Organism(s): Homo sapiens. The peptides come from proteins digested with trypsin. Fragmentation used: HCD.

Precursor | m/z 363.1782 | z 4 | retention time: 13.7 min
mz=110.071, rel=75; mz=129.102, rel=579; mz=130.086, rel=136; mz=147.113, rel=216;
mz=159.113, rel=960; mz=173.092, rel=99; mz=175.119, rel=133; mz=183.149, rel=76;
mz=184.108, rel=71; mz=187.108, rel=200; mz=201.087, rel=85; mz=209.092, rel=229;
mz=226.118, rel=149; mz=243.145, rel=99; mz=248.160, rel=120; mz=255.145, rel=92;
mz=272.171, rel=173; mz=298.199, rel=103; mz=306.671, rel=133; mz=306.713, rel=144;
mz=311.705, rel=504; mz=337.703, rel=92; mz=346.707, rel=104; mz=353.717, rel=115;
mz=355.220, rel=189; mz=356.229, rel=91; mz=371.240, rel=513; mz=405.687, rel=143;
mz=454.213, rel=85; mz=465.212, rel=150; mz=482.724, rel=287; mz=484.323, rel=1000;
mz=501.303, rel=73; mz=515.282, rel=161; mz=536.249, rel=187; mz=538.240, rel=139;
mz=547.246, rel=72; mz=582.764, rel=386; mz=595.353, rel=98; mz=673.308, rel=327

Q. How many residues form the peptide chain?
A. Length: 14 residues.

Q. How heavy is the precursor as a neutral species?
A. 1448.684 Da. Working: subtract the proton mass 1.00728 from the m/z, then multiply by 4.

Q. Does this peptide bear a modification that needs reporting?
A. Yep: carbamidomethylation on C12.

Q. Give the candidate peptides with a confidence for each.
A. VSVAEGPHHAGC[Carbamidomethyl]TK (prob. 0.99)

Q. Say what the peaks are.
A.
* 159.11 = a2
* 129.10 = y1-H2O
* 582.76 = y11 2+
* 673.31 = y6
* 482.72 = y9 2+
* 147.11 = y1
* 187.11 = b2
* 536.25 = y5
* 465.21 = y4
* 405.69 = y7 2+
* 538.24 = y10-H2O 2+
* 130.09 = y1-NH3
* 248.16 = y2
* 173.09 = int. AE-CO
* 201.09 = int. AE
* 454.21 = y8 2+
* 110.07 = Imm-H
* 547.25 = y10 2+

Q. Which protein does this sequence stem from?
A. Papilin (PAPLN, O95428), residues 670 to 683.

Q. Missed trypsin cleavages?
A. None present.

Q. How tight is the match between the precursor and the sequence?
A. With a calculated m/z of 363.1780, the error comes to +0.4 ppm.

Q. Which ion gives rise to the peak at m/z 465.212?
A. It is y4 at m/z 465.212: the last 4 residues (GCTK), charge 1+.